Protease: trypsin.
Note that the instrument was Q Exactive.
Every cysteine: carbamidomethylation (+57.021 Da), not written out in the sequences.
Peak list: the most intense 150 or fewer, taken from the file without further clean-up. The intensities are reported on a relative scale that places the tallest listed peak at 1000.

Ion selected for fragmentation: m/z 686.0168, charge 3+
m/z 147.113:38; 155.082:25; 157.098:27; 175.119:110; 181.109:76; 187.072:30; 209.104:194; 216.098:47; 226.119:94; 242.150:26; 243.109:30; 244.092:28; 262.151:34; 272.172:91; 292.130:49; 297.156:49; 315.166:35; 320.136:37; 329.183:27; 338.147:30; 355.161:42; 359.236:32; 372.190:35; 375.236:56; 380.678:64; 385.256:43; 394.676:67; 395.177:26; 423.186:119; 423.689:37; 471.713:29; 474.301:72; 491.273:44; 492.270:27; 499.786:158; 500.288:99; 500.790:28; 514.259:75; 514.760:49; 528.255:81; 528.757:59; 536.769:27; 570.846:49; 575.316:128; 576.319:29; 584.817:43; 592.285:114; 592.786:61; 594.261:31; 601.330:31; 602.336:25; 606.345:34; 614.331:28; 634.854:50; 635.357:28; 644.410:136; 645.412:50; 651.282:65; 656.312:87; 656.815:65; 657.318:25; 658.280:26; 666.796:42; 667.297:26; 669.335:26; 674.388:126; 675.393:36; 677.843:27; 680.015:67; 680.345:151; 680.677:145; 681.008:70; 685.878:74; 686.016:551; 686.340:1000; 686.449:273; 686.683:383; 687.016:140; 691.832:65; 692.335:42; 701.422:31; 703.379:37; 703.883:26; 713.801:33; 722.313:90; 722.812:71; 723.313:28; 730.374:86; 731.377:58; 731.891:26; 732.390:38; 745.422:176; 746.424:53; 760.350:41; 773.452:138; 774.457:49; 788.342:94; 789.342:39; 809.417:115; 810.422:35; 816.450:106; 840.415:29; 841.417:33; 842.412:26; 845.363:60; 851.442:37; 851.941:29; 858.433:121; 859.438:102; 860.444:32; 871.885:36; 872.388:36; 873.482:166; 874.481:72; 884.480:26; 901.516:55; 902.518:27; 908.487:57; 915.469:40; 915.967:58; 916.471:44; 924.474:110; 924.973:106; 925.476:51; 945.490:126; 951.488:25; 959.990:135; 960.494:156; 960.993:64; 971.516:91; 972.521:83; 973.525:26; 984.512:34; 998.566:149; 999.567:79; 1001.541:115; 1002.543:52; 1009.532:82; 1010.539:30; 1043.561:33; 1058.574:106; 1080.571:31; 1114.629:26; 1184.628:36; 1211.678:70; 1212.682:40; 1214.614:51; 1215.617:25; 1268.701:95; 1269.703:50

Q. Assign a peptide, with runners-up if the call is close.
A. HAEQQGHGPLQQAVSEIAR (secure, 99%)

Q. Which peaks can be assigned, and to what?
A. 155.082 [GP internal], 175.119 [y(1)], 181.109 [a(2)], 209.104 [b(2)], 242.150 [LQ internal], 320.136 [b(3)-H2O], 329.183 [y(6)-NH3^2], 338.147 [b(3)], 359.236 [y(3)], 394.676 [b(7)^2], 395.177 [b(7)^2+i], 423.186 [b(8)^2], 423.689 [b(8)^2+i], 471.713 [b(9)^2], 492.270 [y(9)-H2O^2], 528.255 [b(10)^2], 528.757 [b(10)^2+i], 575.316 [y(5)], 576.319 [y(5)+i], 592.285 [b(11)^2], 592.786 [b(11)^2+i], 594.261 [b(5)], 606.345 [y(11)^2], 634.854 [y(12)^2], 635.357 [y(12)^2+i], 651.282 [b(6)], 656.312 [b(12)^2], 656.815 [b(12)^2+i], 657.318 [b(12)^2+2i], 674.388 [y(6)], 675.393 [y(6)+i], 680.015 [parent-H2O^3], 680.345 [parent-NH3^3], 680.677 [parent-NH3^3+i], 681.008 [parent-NH3^3+2i], 686.016 [parent^3], 686.340 [parent^3+i], 686.683 [parent^3+2i], 687.016 [parent^3+3i], 691.832 [b(13)^2], 692.335 [b(13)^2+i], 703.379 [y(13)^2], 703.883 [y(13)^2+i], 731.891 [y(14)^2], 732.390 [y(14)^2+i], 745.422 [y(7)], 746.424 [y(7)+i], 760.350 [a(7)], 788.342 [b(7)], 789.342 [b(7)+i], 845.363 [b(8)], 851.442 [y(16)-NH3^2], 851.941 [y(16)-NH3^2+i], 873.482 [y(8)], 874.481 [y(8)+i], 915.469 [y(17)-H2O^2], 915.967 [y(17)-NH3^2], 916.471 [y(17)-NH3^2+i], 924.474 [y(17)^2], 924.973 [y(17)^2+i], 925.476 [y(17)^2+2i], 951.488 [y(18)-NH3^2], 959.990 [y(18)^2], 960.494 [y(18)^2+i], 960.993 [y(18)^2+2i], 984.512 [y(9)-NH3], 1001.541 [y(9)], 1002.543 [y(9)+i], 1114.629 [y(10)], 1211.678 [y(11)], 1212.682 [y(11)+i], 1268.701 [y(12)], 1269.703 [y(12)+i]
Probably mixed in: GVGNALQETDIPR (2+, m/z 685.36): 157.098 [b(2)], 272.172 [y(2)], 385.256 [y(3)], 500.288 [y(4)], 601.330 [y(5)], 730.374 [y(6)], 858.433 [y(7)], 971.516 [y(8)]